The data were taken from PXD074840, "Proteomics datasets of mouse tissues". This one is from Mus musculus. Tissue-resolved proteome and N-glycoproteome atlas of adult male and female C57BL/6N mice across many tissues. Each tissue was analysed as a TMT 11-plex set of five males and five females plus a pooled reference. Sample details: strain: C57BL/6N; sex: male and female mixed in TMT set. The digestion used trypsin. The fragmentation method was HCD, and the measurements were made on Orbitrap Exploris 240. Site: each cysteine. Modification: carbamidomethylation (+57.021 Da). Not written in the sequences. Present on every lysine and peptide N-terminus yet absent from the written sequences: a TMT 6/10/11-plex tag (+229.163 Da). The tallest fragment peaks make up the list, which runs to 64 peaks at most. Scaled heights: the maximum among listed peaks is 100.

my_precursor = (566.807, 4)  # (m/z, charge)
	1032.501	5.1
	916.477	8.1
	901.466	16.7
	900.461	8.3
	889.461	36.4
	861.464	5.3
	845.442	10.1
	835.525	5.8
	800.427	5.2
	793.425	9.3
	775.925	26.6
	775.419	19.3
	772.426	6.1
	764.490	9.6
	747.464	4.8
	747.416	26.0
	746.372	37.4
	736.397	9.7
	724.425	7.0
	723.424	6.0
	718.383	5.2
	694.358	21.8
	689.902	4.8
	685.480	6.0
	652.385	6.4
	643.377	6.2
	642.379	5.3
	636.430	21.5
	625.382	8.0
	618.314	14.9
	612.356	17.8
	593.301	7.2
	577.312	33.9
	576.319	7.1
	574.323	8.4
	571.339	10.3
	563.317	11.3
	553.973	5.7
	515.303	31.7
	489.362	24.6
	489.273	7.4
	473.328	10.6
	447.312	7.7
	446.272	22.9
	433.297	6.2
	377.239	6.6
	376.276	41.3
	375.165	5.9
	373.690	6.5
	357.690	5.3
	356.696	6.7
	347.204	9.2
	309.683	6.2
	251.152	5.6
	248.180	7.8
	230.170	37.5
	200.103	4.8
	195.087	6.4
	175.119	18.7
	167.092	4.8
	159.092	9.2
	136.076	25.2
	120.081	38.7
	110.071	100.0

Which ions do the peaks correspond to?
110.07	imm H
120.08	imm F
159.09	imm W
167.09	int(GH-CO)
175.12	y1
195.09	int(GH)
230.17	whole tag
347.20	y3
357.69	y6²⁺
377.24	b1
446.27	y4
563.32	b2
577.31	y5
625.38	b6²⁺
689.90	b7²⁺
694.36	b3
736.40	y11²⁺
747.42	b8²⁺
775.42	b4-H2O
775.93	b9²⁺
793.43	b4
901.47	b11-NH3²⁺

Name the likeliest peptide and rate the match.
FWMVVKEDGHMVTAR
How sure: 99%

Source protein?
Mitochondrial amidoxime reducing component 2 (Mtarc2, Q922Q1), residues 92 to 106.

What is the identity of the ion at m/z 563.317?
That peak, m/z 563.317, is b2: the first 2 residues (FW), charge 1+.